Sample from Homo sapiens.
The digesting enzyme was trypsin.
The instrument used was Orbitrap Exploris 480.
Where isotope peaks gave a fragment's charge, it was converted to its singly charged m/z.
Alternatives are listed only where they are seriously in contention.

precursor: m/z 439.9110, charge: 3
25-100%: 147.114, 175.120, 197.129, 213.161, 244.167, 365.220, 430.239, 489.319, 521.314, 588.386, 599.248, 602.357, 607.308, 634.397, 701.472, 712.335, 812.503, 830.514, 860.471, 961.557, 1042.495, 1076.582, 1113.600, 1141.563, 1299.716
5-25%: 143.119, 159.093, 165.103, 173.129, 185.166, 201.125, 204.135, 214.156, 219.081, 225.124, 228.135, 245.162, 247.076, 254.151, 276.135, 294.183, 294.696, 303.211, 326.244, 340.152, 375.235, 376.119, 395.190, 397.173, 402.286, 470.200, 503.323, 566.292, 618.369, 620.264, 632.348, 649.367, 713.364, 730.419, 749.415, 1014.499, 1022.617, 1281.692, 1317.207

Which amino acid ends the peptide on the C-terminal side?
R, arginine.

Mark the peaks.
mz,ion
489.319,y4
1076.582,y9
588.386,y5
830.514,y7
701.472,y6
599.248,b5-H2O
812.503,y7-H2O
961.557,y8
175.120,y1
712.335,b6-H2O
340.152,b3-NH3
245.162,y4(2+)
294.696,y5(2+)
376.119,internal DME
214.156,a2
225.124,b2-NH3
402.286,y3

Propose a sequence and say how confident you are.
1) QLDMELVSVKR - firm, 99%

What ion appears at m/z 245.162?
Peak at m/z 245.162, assigned y4(2+): the last 4 residues (SVKR), charge 2+.

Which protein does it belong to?
REST corepressor 1 (RCOR1, Q9UKL0), residues 340 to 350.